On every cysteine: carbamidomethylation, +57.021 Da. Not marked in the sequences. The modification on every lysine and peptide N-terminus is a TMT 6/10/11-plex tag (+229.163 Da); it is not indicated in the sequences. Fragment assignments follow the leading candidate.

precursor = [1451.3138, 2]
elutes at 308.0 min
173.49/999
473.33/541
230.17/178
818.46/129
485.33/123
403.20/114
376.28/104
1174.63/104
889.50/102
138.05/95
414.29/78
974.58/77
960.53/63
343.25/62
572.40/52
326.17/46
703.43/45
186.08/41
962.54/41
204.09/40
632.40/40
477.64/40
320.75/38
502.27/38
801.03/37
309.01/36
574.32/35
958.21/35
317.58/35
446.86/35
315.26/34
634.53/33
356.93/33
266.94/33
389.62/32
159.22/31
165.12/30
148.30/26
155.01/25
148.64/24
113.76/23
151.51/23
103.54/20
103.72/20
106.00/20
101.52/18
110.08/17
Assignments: y1 +K at 376.28; y2 +P at 473.33; y3 +V at 572.40; y7 at 974.58; b1 +I at 343.25; b2 +A at 414.29; b3 +A at 485.33; b4 +F at 632.40; b5 +A at 703.43; b6 +D at 818.46; b7 +A at 889.50; b8 +A at 960.53; b10 +VD at 1174.63; y16-H2O++ at 962.54; a1 at 315.26; internal DPI at 326.17; internal APAY at 403.20; internal PAYAV at 502.27; cleaved tag at 230.17
Sequences that fit: {"IAAFADAAVDPIDFPIAPAYAVPK": 0.99}
Modified residues: only the fixed ones | Molecular formula: C133[13C]8H215N27[15N]2O36 | Calculated mass: 2900.6094 Da | Cleavages seen: 13 of 23 | Protein: Acetyl-CoA acetyltransferase, mitochondrial (ACAT1, A0A4X1UYA3) | Position in protein: 359-382 | Order not shown by the fragments: V9-D10, P11-A17, P18-A21

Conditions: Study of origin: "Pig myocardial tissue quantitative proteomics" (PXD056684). Sample source (organism): Sus scrofa domesticus. The digest was prepared with trypsin. Precursors were fragmented using HCD; instrument: Orbitrap Fusion.